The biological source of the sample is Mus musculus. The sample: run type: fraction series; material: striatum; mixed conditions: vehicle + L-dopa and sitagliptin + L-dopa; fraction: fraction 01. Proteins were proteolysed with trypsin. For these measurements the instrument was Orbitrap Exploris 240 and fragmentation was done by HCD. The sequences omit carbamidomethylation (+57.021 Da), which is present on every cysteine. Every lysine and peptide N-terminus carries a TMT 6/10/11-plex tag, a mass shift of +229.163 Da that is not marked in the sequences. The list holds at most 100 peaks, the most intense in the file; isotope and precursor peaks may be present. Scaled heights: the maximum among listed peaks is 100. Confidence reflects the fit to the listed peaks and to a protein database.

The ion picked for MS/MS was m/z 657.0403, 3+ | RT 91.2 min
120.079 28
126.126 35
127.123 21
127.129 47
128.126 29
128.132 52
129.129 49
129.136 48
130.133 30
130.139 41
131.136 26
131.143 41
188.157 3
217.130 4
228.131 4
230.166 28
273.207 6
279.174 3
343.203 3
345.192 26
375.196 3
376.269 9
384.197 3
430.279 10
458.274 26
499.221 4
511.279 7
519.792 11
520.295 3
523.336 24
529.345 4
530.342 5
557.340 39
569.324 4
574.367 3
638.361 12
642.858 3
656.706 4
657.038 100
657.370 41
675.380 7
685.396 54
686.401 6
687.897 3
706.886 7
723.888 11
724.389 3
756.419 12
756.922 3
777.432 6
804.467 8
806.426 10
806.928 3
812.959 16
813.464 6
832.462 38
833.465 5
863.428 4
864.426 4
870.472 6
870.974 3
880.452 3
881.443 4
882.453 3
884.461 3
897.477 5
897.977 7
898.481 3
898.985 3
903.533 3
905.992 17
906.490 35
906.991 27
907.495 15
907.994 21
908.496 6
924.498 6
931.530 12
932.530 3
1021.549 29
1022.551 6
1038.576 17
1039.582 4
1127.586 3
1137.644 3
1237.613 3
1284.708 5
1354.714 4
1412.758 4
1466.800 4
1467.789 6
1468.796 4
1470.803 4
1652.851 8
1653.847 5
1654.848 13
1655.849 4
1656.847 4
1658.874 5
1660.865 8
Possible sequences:
1. DIVQFVPFRDFK [0.99]
PTMs: only the fixed ones
Error: -12.6 ppm
Share of listed intensity explained: 78%
Bonds covered: 9 of 11
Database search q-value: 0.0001
Protein: Copine-6 (Cpne6, Q9Z140)
Species: Mus musculus
Precursor neutral mass: 1968.099 Da
Order taken from the database: P7-R9
Matched peaks: y1 at 376.269, y2 at 523.336, y3 at 638.361, y6 at 1038.576, y6(2+) at 519.792, y7 at 1137.644, y7(2+) at 569.324, y8 at 1284.708, y8(2+) at 642.858, y9 at 1412.758, y9(2+) at 706.886, y10(2+) at 756.419, y11(2+) at 812.959, b1 at 345.192, b2 at 458.274, b3 at 557.340, b4 at 685.396, b5 at 832.462, b6 at 931.530, b10(2+) at 723.888, y4-NH3 at 777.432, y5-NH3 at 924.498, y6-NH3 at 1021.549, y6-NH3(2+) at 511.279, a2 at 430.279, a3 at 529.345, a5 at 804.467, a6 at 903.533, precursor(3+) at 657.038, int VQ at 228.131, int VQF at 375.196, immonium F at 120.079, intact tag at 230.166, reporter at 126.126, reporter at 127.123, reporter at 127.129, reporter at 128.126, reporter at 128.132, reporter at 129.129, reporter at 129.136, reporter at 130.133, reporter at 130.139, reporter at 131.136, reporter at 131.143, y6(2+) 13C at 520.295, precursor(3+) 13C at 657.370, b4 13C at 686.401, b10(2+) 13C at 724.389, y10(2+) 13C at 756.922, y11(2+) 13C at 813.464, b5 13C at 833.465, b6 13C at 932.530, y6-NH3 13C at 1022.551, y6 13C at 1039.582